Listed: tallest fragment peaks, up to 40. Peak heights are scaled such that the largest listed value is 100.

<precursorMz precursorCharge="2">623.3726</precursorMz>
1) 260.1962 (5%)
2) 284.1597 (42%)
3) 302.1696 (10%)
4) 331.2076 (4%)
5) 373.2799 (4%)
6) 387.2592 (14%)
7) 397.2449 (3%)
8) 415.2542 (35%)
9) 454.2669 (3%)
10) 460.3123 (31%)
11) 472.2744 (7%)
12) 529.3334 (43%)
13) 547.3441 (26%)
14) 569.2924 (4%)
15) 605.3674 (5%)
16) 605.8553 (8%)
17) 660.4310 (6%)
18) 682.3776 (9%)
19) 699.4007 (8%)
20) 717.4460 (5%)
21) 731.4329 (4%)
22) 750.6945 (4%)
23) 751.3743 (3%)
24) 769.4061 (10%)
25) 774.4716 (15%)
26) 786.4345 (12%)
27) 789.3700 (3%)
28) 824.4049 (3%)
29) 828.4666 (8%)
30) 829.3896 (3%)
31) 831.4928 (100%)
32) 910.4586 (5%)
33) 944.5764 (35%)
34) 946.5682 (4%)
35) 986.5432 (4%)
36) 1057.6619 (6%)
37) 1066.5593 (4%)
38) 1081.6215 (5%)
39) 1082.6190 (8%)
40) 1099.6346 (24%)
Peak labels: 260.20 y2; 373.28 y3; 460.31 y4; 547.34 y5; 660.43 y6; 774.47 y7; 831.49 y8; 944.58 y9; 1057.66 y10; 529.33 y10²⁺; 302.17 b3; 415.25 b4; 472.27 b5; 699.40 b7; 786.43 b8; 986.54 b10; 1099.63 b11; 284.16 b3-H2O; 397.24 b4-H2O; 454.27 b5-H2O; 569.29 b6-NH3; 682.38 b7-NH3; 769.41 b8-NH3; 1081.62 b11-H2O; 387.26 a4
Best match: STLIGNLSSLIK
Match probability: 99%
Modified residues: none; Theoretical neutral mass: 1244.7340 Da; Error: -2.7 ppm; Explained intensity: 87%; Observed mass: 1244.731 Da; Order not fixed by the main ion series: S1-T2

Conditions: Enzymatic digestion was performed using trypsin. MS/MS on LTQ Orbitrap Velos, fragmentation by CID.